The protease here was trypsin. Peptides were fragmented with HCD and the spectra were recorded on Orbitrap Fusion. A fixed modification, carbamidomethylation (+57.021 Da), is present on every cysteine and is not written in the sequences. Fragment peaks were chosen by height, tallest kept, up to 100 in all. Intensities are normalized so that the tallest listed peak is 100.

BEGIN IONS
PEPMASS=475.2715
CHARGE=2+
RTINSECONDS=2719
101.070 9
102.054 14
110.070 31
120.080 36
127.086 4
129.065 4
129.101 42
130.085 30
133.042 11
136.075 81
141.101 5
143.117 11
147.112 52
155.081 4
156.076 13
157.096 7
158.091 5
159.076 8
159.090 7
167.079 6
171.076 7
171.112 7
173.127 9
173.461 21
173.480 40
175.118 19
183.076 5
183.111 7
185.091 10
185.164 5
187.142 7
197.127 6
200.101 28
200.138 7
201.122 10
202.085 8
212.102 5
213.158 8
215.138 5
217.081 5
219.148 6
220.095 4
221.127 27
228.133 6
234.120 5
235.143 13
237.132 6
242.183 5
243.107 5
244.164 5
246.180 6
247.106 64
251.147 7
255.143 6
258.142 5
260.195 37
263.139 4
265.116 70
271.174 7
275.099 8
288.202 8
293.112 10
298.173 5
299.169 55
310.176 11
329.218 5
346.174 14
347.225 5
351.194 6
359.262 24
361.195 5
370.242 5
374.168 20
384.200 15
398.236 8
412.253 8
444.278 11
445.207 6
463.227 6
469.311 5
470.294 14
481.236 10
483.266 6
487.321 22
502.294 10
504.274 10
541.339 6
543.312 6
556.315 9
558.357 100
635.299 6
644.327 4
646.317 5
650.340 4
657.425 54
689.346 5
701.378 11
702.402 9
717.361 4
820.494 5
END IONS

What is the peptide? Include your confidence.
EYVAQVLK
Probability: 99%
Alternative assignments: none

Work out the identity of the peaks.
m/z 101.070: imm(Q)
m/z 102.054: a_1
m/z 129.101: y_1-H2O
m/z 130.085: y_1-NH3
m/z 136.075: imm(Y)
m/z 143.117: internal VA-CO
m/z 147.112: y_1
m/z 171.112: internal VA
m/z 185.164: internal VL-CO
m/z 200.101: internal AQ
m/z 200.138: internal QV-CO
m/z 213.158: internal VL
m/z 228.133: internal QV
m/z 235.143: internal YV-CO
m/z 242.183: y_2-H2O
m/z 244.164: y_4++
m/z 260.195: y_2
m/z 263.139: internal YV
m/z 265.116: a_2
m/z 275.099: b_2-H2O
m/z 293.112: b_2
m/z 299.169: internal VAQ
m/z 329.218: y_6++
m/z 359.262: y_3
m/z 374.168: b_3-H2O
m/z 398.236: internal VAQV
m/z 412.253: internal AQVL
m/z 445.207: b_4-H2O
m/z 469.311: y_4-H2O
m/z 470.294: y_4-NH3
m/z 487.321: y_4
m/z 558.357: y_5
m/z 657.425: y_6
m/z 820.494: y_7
Likely interfering peptide: FVHVYATCPSIK (3+, m/z 474.58): y_3 347.225, b_3 384.200, y_4 444.278, b_4 483.266